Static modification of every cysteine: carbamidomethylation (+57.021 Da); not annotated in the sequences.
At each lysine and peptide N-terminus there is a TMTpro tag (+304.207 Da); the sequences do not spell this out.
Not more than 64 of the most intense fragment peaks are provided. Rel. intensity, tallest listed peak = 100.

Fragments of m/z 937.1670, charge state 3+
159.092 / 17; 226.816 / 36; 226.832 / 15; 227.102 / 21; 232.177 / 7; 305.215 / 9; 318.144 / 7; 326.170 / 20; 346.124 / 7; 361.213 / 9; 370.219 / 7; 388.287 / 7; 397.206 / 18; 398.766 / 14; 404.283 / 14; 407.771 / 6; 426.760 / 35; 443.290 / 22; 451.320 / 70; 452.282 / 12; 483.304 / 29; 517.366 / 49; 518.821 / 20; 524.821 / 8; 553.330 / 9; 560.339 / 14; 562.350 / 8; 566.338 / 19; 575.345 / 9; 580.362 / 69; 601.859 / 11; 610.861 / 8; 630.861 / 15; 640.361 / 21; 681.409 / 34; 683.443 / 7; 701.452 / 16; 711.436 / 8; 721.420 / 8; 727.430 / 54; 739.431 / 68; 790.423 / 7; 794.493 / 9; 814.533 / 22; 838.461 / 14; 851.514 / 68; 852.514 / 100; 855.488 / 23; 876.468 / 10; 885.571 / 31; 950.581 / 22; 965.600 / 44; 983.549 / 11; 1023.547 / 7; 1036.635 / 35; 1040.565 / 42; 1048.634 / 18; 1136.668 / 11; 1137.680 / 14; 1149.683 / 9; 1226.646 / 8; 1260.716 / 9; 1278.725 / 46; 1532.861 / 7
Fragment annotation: 451.320 [y1 +K] | 580.362 [y2 +E] | 727.430 [y3 +F] | 855.488 [y4 +Q] | 983.549 [y5 +Q] | 1040.565 [y6 +G] | 1226.646 [y7 +W] | 452.282 [b1 +F] | 553.330 [b2 +T] | 640.361 [b3 +S] | 739.431 [b4 +V] | 852.514 [b5 +I] | 965.600 [b6 +L] | 1036.635 [b7 +A] | 1137.680 [b8 +T] | 562.350 [y2-H2O] | 838.461 [y4-NH3] | 1023.547 [y6-NH3] | 721.420 [b4-H2O] | 711.436 [a4] | 346.124 [internal TED] | 159.092 [imm(W)] | 305.215 [whole tag]
Candidate: FTSVILATTEDTWGQQFEK
Match confidence: 0.99
Modified residues: only the fixed ones
Calculated mass: 2808.4831 Da
Explained intensity: 47%
Bond coverage: 15 of 18
Measured neutral mass: 2808.479 Da
Order not shown by the fragments: T9-T12
Apparently also in the isolation window: VIPSIAYTEPEVAWVGLTEK (3+, m/z 937.53): 517.366 [b2] | 681.409 [y3] | 701.452 [b4] | 794.493 [y4] | 814.533 [b5] | 851.514 [y5] | 885.571 [b6] | 950.581 [y6] | 1048.634 [b7] | 1136.668 [y7] | 1149.683 [b8] | 1278.725 [b9] | 1532.861 [y11]

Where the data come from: Proteolysis was carried out with trypsin. The measurements were made on Orbitrap Fusion Lumos.